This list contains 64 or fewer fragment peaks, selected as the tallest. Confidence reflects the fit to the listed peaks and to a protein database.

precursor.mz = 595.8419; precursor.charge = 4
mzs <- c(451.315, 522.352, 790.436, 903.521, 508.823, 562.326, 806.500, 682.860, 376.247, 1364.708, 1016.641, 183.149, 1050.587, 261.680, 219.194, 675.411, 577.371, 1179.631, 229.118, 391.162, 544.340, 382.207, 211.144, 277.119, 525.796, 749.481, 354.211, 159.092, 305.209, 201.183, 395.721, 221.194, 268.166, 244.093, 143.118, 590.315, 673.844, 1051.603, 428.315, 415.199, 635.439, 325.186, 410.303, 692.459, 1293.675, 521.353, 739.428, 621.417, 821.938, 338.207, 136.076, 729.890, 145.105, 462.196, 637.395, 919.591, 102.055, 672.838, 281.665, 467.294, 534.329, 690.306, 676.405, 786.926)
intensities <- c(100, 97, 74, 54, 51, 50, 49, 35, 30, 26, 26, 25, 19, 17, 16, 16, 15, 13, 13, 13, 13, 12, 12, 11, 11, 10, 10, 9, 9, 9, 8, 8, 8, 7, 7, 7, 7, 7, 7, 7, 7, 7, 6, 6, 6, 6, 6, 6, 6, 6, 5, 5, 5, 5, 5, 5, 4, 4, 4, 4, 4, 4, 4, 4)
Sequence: [iTRAQ8plex]-AWIDLFENAPIGGGLAK[iTRAQ8plex]
Estimated confidence: 0.99
Modified residues: an iTRAQ 8-plex tag on the N-terminus and an iTRAQ 8-plex tag on K17
Theoretical neutral mass: 2379.3412 Da
Mass error: -1.1 ppm
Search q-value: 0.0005
Identified fragments:
ion	m/z
immonium E	102.06
immonium W	159.09
internal PI-CO	183.15
internal PI	211.14
internal ID	229.12
internal EN	244.09
y2 2+	261.68
internal PIG	268.17
internal FE	277.12
cleaved tag	305.21
internal PIGG	325.19
b1	376.25
internal PIGGG	382.21
internal FEN	391.16
internal WID	415.20
y1	451.32
internal FENA	462.20
y8 2+	508.82
y2	522.35
a2	534.33
y9 2+	544.34
b2	562.33
y3	635.44
b3	675.41
y4	692.46
y5	749.48
b4	790.44
y6	806.50
b5	903.52
y7	919.59
y8	1016.64
b6	1050.59
b7	1179.63
b8	1293.68
b9	1364.71

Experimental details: Origin (species): Phaeodactylum tricornutum. Sample details: material: cells. The protein sample was treated with trypsin for digestion. The instrument used was LTQ Orbitrap Velos.